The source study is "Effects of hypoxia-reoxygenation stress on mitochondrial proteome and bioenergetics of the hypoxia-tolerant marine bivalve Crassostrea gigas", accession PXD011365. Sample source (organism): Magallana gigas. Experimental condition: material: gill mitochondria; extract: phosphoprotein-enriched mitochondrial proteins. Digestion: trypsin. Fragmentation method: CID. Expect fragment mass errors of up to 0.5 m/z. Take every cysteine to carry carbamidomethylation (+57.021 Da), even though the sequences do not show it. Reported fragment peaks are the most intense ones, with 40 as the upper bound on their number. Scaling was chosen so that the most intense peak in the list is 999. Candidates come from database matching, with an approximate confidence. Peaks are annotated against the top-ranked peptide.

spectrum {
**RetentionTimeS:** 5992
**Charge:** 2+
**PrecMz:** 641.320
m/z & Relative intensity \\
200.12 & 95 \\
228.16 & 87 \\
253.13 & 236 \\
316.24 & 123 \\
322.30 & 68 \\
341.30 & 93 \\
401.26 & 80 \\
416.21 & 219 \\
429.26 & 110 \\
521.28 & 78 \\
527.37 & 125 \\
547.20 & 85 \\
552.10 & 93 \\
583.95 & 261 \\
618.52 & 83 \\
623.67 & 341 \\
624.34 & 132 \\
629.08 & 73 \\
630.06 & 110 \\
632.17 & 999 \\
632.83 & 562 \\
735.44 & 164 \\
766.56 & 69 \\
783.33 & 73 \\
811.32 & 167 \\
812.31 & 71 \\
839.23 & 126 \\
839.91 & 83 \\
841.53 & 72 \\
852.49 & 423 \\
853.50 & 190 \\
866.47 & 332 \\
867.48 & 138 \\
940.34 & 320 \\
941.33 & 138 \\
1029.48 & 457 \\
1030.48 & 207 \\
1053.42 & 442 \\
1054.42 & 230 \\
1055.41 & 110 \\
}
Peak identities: 253.13 b(2), 416.21 b(3), 521.28 y(4), 547.20 b(4), 583.95 y(9)++, 632.17 prec-H2O++, 735.44 y(6), 866.47 y(7), 867.48 y(7) 13C, 1029.48 y(8), 1030.48 y(8) 13C
Proposed peptide: DHYMTLFNLK 99%
Mods: none
Chemical formula: C59H88N14O16S
Monoisotopic mass: 1280.6223 Da
Explained intensity: 40%
Backbone bonds with an ion: 5 of 9
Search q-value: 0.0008